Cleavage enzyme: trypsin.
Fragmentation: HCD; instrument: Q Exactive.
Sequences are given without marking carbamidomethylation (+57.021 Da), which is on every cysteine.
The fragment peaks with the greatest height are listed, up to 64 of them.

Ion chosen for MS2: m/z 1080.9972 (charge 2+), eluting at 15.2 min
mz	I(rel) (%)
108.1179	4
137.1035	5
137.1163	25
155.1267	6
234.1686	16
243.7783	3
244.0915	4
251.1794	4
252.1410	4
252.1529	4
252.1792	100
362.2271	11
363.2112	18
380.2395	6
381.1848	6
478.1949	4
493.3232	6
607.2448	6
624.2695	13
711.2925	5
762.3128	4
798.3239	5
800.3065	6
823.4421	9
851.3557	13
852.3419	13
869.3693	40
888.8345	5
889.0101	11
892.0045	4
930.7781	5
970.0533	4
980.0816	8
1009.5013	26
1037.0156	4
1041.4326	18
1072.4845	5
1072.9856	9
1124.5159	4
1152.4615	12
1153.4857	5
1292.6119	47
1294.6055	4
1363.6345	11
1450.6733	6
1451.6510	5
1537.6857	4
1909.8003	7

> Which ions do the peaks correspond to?
155.13: y1 +K[Label:13C(6)15N(2)], 252.18: y2 +P, 380.24: y3 +Q, 493.32: y4 +L, 823.44: y8, 1009.50: y10 +GE, 1124.52: y11 +D, 1292.61: y13 +PA, 1363.63: y14 +A, 1450.67: y15 +S, 252.14: b2 +K[Label:13C(6)15N(2)]D, 381.18: b3 +E, 624.27: b5 +NE, 711.29: b6 +S, 798.32: b7 +S, 869.37: b8 +A, 1909.80: b19, 137.12: y1-H2O, 234.17: y2-H2O, 362.23: y3-H2O, 363.21: y3-NH3, 478.19: b4-NH3, 607.24: b5-NH3, 851.36: b8-H2O, 852.34: b8-NH3, 1072.48: p-NH3^2+, 244.09: int(EN), 1072.99: p-NH3^2+ 13C

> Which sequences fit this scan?
K[Label:13C(6)15N(2)]DENESSAPADGEGGSELQPK[Label:13C(6)15N(2)]
ID confidence: 99%
Runners-up: nothing close

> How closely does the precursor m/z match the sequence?
Against the calculated m/z of 1080.9968, the error is +0.4 ppm.